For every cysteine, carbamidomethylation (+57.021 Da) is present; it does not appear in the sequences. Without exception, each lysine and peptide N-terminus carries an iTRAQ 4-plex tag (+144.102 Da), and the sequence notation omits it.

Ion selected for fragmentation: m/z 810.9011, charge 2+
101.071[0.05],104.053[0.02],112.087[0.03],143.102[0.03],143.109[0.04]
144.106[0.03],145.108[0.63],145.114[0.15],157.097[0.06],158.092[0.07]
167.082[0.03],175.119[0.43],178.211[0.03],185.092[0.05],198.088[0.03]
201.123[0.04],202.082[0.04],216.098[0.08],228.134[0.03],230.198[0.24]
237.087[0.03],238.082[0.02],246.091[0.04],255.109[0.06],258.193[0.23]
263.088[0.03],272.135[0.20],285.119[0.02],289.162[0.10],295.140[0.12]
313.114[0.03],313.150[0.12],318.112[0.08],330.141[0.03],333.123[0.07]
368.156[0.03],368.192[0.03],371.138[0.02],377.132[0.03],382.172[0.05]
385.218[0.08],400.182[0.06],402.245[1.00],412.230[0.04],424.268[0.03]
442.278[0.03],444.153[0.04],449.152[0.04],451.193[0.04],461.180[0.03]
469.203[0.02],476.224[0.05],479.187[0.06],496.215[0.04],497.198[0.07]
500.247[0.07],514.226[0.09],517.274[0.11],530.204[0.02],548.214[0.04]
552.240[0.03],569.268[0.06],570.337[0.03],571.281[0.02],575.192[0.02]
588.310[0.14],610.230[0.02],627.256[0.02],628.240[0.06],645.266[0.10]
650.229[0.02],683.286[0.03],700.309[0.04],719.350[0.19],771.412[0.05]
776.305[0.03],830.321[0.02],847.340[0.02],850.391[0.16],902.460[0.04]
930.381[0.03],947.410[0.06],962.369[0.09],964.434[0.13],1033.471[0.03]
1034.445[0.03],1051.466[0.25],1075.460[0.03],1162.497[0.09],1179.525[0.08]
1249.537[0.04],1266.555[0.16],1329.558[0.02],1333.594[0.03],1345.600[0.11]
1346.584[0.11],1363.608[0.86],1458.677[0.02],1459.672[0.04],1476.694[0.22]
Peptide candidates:
#1 LPSQSNMMADINR (prob. 0.99)
Precursor error: -0.3 ppm
Matched intensity: 79%
Bonds covered: 12 of 12
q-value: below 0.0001
From protein: Flavin-containing monooxygenase (Gm4846, B2RWH8)
Neutral mass: 1619.788 Da
Order not shown by the fragments: none
Matched peaks: [(101.071, "Q immonium"), (104.053, "M immonium"), (112.087, "R-NH3 immonium"), (145.108, "cleaved tag"), (157.097, "internal PS-CO"), (158.092, "y1-NH3"), (167.082, "internal PS-H2O"), (175.119, "y1"), (185.092, "internal PS"), (198.088, "internal SQ-H2O"), (202.082, "internal SN"), (216.098, "internal SQ"), (228.134, "internal IN"), (230.198, "a1"), (246.091, "internal NM"), (258.193, "b1"), (263.088, "internal MM"), (272.135, "y2-NH3"), (289.162, "y2"), (295.140, "internal PSQ-H2O"), (313.150, "internal PSQ"), (318.112, "internal MAD"), (330.141, "internal QSN"), (333.123, "internal SNM"), (377.132, "internal NMM"), (385.218, "y3-NH3"), (400.182, "internal PSQS"), (402.245, "y3"), (424.268, "b3-H2O"), (442.278, "b3"), (449.152, "internal MMAD"), (461.180, "internal QSNM"), (500.247, "y4-NH3"), (514.226, "internal PSQSN"), (517.274, "y4"), (570.337, "b4"), (571.281, "y5-NH3"), (588.310, "y5"), (645.266, "internal PSQSNM"), (719.350, "y6"), (771.412, "b6"), (850.391, "y7"), (902.460, "b7"), (947.410, "y8-NH3"), (964.434, "y8"), (1034.445, "y9-NH3"), (1051.466, "y9"), (1162.497, "y10-NH3"), (1179.525, "y10"), (1249.537, "y11-NH3"), (1266.555, "y11"), (1345.600, "y12-H2O"), (1346.584, "y12-NH3"), (1363.608, "y12")]

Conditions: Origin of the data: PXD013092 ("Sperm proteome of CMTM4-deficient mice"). The biological source of the sample is Mus musculus. Sample conditions: material: sperm; itraq mix: Cmtm4 knockout and wild type. The enzyme used for digestion was trypsin. MS instrument: Q Exactive.